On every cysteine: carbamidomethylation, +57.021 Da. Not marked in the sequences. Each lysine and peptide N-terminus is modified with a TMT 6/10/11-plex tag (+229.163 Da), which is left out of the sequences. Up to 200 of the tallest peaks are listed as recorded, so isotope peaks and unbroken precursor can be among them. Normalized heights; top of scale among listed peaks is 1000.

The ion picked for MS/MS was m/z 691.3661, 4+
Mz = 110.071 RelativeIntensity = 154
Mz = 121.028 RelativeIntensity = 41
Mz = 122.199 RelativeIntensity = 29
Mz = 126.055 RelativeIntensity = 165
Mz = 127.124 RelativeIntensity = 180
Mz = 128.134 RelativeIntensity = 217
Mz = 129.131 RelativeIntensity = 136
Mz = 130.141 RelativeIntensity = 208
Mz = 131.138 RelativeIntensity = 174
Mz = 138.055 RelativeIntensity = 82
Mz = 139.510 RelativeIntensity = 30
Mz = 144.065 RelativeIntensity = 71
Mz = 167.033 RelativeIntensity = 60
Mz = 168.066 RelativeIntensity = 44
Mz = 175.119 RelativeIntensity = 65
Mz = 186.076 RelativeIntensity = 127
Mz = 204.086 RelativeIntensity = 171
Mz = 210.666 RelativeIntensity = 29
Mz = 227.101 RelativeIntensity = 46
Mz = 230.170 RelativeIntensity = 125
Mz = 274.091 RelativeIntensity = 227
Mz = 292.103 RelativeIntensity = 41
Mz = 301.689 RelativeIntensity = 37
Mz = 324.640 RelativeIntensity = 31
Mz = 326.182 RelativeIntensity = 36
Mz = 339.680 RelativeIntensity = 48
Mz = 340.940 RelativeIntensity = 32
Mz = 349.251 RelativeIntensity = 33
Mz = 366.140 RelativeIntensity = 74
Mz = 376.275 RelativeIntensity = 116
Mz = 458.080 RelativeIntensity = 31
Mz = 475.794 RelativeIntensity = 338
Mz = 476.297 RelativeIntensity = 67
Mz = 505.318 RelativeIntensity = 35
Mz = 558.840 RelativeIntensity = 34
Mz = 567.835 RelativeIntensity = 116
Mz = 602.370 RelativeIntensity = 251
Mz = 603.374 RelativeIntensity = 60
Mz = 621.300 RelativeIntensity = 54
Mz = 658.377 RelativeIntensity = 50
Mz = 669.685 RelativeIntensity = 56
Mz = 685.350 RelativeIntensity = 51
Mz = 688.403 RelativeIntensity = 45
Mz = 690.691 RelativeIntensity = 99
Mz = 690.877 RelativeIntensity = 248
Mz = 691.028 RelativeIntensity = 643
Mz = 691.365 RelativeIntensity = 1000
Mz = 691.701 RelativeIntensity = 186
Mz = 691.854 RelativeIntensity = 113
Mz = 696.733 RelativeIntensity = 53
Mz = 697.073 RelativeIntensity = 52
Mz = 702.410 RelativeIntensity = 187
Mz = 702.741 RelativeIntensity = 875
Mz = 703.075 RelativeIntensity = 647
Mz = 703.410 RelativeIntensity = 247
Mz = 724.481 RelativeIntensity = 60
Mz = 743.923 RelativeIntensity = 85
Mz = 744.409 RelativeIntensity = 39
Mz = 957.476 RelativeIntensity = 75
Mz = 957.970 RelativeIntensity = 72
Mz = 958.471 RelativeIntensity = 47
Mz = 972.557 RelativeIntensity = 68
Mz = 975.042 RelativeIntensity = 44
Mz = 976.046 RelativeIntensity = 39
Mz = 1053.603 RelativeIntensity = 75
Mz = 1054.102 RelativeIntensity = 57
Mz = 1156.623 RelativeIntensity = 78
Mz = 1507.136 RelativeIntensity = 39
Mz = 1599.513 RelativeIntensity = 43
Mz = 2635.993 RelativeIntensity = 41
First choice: KHPEPSPTATPEK with O-linked sugar of composition HexNAc1Hex1NeuAc1 (+656.228 Da); the site is not settled
Probability correct: 90%
Observed mass: 2761.435 Da
Peak identities: 110.071 immonium H, 127.124 reporter, 128.134 reporter, 129.131 reporter, 130.141 reporter, 131.138 reporter, 138.055 HexNAc fragment oxonium, 144.065 HexNAc fragment oxonium, 168.066 HexNAc-2H2O oxonium, 186.076 HexNAc-H2O oxonium, 204.086 HexNAc oxonium, 227.101 int PE, 230.170 tag ion, 274.091 NeuAc-H2O oxonium, 292.103 NeuAc oxonium, 301.689 y3²⁺, 366.140 HexHexNAc oxonium, 376.275 y1, 475.794 b4²⁺, 476.297 b4²⁺ iso1, 505.318 y2, 567.835 b6²⁺, 602.370 y3, 603.374 y3 iso1, 658.377 b8-NH3²⁺, 691.365 precursor⁴⁺, 702.410 b9²⁺, 702.741 Y0³⁺, 703.075 Y0³⁺ iso1, 703.410 Y0³⁺ iso2, 724.481 b2, 743.923 b10-H2O²⁺, 744.409 b10-NH3²⁺, 972.557 y7, 1053.603 Y0²⁺, 1054.102 Y0²⁺ iso1

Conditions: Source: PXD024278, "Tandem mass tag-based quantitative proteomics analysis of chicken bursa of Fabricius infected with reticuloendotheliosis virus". The sample was prepared from Gallus gallus. Sample details: strain: specific-pathogen-free chicken; material: bursa of Fabricius; fraction: 5. The digestion used trypsin. The mass spectrometer used was Q Exactive Plus, with HCD as the fragmentation method.